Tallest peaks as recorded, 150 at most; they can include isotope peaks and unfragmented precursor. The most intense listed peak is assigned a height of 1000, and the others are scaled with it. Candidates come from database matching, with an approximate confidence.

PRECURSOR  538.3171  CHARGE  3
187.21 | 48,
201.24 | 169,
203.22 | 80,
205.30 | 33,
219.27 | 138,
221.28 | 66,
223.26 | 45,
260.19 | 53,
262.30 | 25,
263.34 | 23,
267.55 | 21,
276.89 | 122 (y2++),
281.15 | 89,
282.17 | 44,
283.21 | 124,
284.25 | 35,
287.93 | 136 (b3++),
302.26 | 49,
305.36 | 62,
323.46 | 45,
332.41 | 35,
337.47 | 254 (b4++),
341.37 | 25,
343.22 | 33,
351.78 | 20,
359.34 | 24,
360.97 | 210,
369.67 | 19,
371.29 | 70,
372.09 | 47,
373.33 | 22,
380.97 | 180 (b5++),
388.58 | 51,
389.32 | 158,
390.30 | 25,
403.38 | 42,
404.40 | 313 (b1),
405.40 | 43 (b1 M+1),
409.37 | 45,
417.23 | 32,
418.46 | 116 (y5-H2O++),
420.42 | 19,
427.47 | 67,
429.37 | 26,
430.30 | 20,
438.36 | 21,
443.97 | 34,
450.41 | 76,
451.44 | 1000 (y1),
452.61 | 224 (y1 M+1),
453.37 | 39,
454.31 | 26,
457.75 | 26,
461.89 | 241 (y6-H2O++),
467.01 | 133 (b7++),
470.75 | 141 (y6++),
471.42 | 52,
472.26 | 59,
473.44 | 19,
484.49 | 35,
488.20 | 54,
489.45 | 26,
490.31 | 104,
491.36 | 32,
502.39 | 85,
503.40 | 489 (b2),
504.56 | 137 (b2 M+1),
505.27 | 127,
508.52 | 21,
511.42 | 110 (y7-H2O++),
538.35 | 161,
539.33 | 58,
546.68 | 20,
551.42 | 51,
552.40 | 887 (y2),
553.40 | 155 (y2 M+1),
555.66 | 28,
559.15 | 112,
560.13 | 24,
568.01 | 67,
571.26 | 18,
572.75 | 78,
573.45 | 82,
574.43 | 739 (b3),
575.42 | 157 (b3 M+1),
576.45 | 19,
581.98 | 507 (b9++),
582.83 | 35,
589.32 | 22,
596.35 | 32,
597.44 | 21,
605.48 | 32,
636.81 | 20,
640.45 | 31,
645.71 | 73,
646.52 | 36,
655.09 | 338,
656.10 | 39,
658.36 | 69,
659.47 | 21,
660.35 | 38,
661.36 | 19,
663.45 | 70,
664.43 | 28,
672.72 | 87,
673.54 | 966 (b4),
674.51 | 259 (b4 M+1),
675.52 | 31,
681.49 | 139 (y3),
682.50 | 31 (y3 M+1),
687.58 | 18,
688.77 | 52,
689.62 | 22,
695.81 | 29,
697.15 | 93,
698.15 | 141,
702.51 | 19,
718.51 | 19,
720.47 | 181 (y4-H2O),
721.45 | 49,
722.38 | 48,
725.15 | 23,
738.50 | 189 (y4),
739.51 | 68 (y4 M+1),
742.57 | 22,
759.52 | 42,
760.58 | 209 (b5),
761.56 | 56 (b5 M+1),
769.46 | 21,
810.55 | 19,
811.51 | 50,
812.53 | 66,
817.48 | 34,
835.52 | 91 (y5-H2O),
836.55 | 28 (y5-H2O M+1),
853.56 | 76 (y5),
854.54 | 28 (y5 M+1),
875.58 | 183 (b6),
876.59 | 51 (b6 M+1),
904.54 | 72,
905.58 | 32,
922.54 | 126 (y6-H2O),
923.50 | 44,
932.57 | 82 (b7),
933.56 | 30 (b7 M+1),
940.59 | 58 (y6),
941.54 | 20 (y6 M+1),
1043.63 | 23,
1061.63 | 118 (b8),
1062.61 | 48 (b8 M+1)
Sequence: (itraq8)-VVAVSDGETK(itraq8)
ID confidence: almost certain
Could also be: none close
PTMs: an iTRAQ 8-plex tag on the N-terminus and an iTRAQ 8-plex tag on K10
Error: +0.1 ppm
Intensity explained: 62%
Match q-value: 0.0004
Protein match: 5'-3' exoribonuclease 1 (Xrn1, D4ABN8)
Stretches of unproven order: none

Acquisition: Derived from Rattus rattus. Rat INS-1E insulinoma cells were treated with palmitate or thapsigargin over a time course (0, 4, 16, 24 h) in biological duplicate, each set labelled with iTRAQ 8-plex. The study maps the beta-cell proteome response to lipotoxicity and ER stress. The sample: material: INS-1E insulinoma cells; strain: INS-1E. The proteins underwent trypsin digestion. The instrument was LTQ Orbitrap Velos, and the fragmentation method was CID. Fragments were measured at unit resolution, so match them within 0.5 m/z.